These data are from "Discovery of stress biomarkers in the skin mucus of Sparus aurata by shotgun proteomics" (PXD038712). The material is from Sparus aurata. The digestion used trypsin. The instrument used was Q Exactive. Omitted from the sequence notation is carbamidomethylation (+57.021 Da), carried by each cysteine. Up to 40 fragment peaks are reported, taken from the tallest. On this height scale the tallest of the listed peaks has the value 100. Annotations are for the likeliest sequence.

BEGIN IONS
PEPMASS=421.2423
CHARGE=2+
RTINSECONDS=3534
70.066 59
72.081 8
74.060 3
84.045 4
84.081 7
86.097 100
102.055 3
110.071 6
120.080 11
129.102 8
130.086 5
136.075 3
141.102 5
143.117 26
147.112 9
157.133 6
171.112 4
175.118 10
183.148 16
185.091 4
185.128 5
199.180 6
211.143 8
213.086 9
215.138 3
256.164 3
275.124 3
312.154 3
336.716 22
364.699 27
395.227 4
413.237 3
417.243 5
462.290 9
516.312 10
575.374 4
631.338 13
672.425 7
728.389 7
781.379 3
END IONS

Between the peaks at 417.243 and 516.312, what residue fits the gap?
Observed difference: 99.069. Matching residue: valine (V). Residue mass: 99.068.

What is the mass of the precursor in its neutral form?
Using (m/z − 1.00728) × 2, the mass is 840.470 Da.

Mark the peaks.
y1 +R = 175.118 | y3 +LE = 417.243 | y4 +V = 516.312 | y5 +D = 631.338 | y6 +P = 728.389 | y6^2 = 364.699 | b2 +LP = 211.143 | a2 = 183.148 | internal-PD-28 = 185.091 | internal-PD = 213.086 | internal-PDV = 312.154 | imm(P) = 70.066 | imm(V) = 72.081 | imm(E-18) = 84.045 | imm(L/I) = 86.097 | imm(E) = 102.055

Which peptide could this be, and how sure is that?
LPDVLER 0.98

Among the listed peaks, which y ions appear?
y1, y3, y4, y5 and y6.

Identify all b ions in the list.
b2.

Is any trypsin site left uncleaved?
None were missed.

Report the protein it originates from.
Prolyl endopeptidase (LOC115579481, A0A671VTG7), residues 214 to 220 (not unique: other genes encoding it, 1).